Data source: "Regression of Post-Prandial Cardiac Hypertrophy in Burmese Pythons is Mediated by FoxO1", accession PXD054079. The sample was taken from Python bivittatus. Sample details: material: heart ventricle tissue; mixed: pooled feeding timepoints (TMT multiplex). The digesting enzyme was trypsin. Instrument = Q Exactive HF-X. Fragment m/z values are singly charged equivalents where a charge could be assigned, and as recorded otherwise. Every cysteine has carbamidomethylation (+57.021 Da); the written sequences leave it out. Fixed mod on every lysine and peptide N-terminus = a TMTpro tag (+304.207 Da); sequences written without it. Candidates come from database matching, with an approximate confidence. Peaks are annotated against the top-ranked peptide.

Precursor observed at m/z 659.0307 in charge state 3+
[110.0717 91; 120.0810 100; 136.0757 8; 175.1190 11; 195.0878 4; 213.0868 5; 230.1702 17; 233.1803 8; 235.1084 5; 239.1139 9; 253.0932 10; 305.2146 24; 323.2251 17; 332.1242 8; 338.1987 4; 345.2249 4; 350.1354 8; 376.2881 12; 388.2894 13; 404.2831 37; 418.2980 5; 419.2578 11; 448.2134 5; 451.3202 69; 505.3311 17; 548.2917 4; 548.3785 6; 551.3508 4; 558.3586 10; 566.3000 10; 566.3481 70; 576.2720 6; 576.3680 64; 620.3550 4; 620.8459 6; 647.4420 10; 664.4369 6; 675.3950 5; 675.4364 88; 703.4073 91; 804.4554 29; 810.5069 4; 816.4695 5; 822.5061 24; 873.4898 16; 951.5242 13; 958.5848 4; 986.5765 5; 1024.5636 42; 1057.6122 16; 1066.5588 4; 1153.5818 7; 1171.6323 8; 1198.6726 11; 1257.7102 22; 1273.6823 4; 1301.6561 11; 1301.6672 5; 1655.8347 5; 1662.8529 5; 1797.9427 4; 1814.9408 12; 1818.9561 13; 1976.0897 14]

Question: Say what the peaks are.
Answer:
| m/z | ion |
|---|---|
| 110.0717 | imm. H |
| 120.0810 | imm. F |
| 235.1084 | FS internal |
| 239.1139 | TH internal |
| 253.0932 | HD internal |
| 305.2146 | intact tag |
| 332.1242 | FSD-H2O internal |
| 350.1354 | FSD internal |
| 376.2881 | a1 |
| 404.2831 | b1 |
| 451.3202 | y1 |
| 505.3311 | b2 |
| 548.3785 | a3 |
| 558.3586 | b3-H2O |
| 566.3481 | y2 |
| 576.3680 | b3 |
| 647.4420 | a4 |
| 675.4364 | b4 |
| 703.4073 | y3 |
| 804.4554 | y4 |
| 822.5061 | b5 |
| 951.5242 | y5 |
| 1024.5636 | b7 |
| 1066.5588 | y6 |
| 1153.5818 | y7 |
| 1171.6323 | b8 |

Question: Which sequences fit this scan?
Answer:
#1 VTAVFSDFTHDK (confident, 99%)

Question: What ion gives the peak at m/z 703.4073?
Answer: The peak at m/z 703.4073 comes from y3, that is, the last 3 residues (HDK), charge 1+.

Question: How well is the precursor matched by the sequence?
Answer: The error is -0.3 ppm relative to the theoretical m/z of 659.0309.